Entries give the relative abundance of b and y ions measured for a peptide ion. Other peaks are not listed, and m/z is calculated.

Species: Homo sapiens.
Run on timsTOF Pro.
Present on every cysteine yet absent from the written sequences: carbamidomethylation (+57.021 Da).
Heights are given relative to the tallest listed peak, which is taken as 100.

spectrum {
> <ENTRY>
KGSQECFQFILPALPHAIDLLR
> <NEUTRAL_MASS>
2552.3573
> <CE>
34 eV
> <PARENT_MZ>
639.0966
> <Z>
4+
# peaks
273.156 / 33 "b3", 288.203 / 15 "y2",
401.287 / 74 "y3", 419.251 / 66 "y7++",
467.777 / 70 "y8++", 483.211 / 46 "b8++",
516.314 / 34 "y4", 524.319 / 20 "y9++",
530.257 / 47 "b5", 559.838 / 26 "y10++",
608.364 / 100 "y11++", 629.398 / 5 "y5",
664.906 / 27 "y12++", 690.288 / 51 "b6",
700.435 / 46 "y6", 837.356 / 29 "b7",
837.494 / 26 "y7", 934.547 / 82 "y8",
965.415 / 31 "b8", 1047.631 / 14 "y9",
1112.483 / 25 "b9", 1118.668 / 10 "y10",
1215.721 / 10 "y11", 1225.567 / 5 "b10",
1328.805 / 5 "y12", 1338.651 / 22 "b11"
}

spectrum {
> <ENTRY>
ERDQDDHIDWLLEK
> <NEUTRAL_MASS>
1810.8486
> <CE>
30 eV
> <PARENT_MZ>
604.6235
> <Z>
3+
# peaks
389.239 / 22 "y3", 448.678 / 33 "b7++",
562.734 / 100 "b9++", 584.803 / 38 "y9++",
644.263 / 40 "b5", 655.773 / 24 "b10++",
688.403 / 18 "y5", 712.315 / 45 "b11++",
759.290 / 18 "b6", 768.857 / 34 "b12++",
803.430 / 23 "y6", 896.349 / 24 "b7",
916.514 / 28 "y7", 1124.460 / 18 "b9"
}

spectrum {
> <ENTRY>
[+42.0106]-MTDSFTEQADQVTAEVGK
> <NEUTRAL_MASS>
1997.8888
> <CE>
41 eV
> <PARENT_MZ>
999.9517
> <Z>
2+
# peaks
303.203 / 60 "y3", 432.245 / 26 "y4",
503.282 / 53 "y5", 604.330 / 79 "y6",
703.398 / 42 "y7", 831.457 / 19 "y8",
946.484 / 100 "y9", 1017.521 / 41 "y10",
1145.580 / 42 "y11", 1274.622 / 57 "y12",
1375.670 / 9 "y13", 1522.738 / 26 "y14"
}

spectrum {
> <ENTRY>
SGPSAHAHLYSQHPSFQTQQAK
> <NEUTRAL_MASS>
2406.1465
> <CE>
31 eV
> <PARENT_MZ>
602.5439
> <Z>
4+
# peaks
218.150 / 31 "y2", 329.146 / 34 "b4",
346.208 / 13 "y3", 474.267 / 29 "y4",
511.246 / 53 "b10++", 517.767 / 97 "y9++",
537.242 / 25 "b6", 575.315 / 100 "y5",
586.296 / 62 "y10++", 608.279 / 30 "b7",
618.791 / 58 "b12++", 687.321 / 37 "b13++",
693.842 / 31 "y12++", 703.373 / 61 "y6",
735.847 / 19 "b14++", 745.338 / 8 "b8",
775.373 / 18 "y13++", 779.363 / 26 "b15++",
831.915 / 40 "y14++", 850.442 / 63 "y7",
858.422 / 6 "b9", 900.445 / 37 "y15++",
935.963 / 55 "y16++", 937.474 / 24 "y8",
967.451 / 24 "b18++", 1004.493 / 27 "y17++",
1021.485 / 8 "b10", 1034.526 / 46 "y9",
1108.517 / 25 "b11", 1171.585 / 13 "y10",
1236.576 / 7 "b12", 1386.676 / 16 "y12"
}

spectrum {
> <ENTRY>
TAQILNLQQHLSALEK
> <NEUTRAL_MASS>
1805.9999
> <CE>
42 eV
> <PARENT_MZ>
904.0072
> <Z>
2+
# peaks
276.155 / 31 "y2", 301.151 / 80 "b3",
389.239 / 51 "y3", 414.235 / 99 "b4",
460.277 / 35 "y4", 527.319 / 51 "b5",
547.309 / 100 "y5", 641.362 / 57 "b6",
660.393 / 28 "y6", 754.446 / 33 "b7",
797.452 / 26 "y7", 882.504 / 26 "b8",
925.510 / 30 "y8", 1010.563 / 7 "b9",
1053.569 / 26 "y9", 1147.622 / 22 "b10",
1166.653 / 24 "y10", 1260.706 / 18 "b11",
1280.696 / 31 "y11", 1347.738 / 14 "b12",
1393.780 / 5 "y12", 1418.775 / 6 "b13",
1506.864 / 29 "y13", 1531.859 / 10 "b14"
}

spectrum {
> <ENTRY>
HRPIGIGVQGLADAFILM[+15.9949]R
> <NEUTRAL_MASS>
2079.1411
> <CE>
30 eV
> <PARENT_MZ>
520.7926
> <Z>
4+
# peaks
281.166 / 64 "b5++", 294.167 / 35 "b2",
322.154 / 67 "y2", 366.219 / 77 "b7++",
391.220 / 21 "b3", 415.753 / 91 "b8++",
435.238 / 65 "y3", 479.783 / 87 "b9++",
504.304 / 45 "b4", 508.293 / 88 "b10++",
533.292 / 24 "y9++", 548.323 / 96 "y4",
561.326 / 56 "b5", 564.835 / 50 "b11++",
600.354 / 37 "b12++", 657.867 / 43 "b13++",
674.410 / 11 "b6", 693.386 / 56 "b14++",
695.391 / 27 "y5", 731.431 / 100 "b7",
766.428 / 18 "y6", 830.500 / 32 "b8",
881.455 / 40 "y7", 952.492 / 9 "y8",
958.558 / 8 "b9", 1015.580 / 41 "b10",
1128.664 / 37 "b11"
}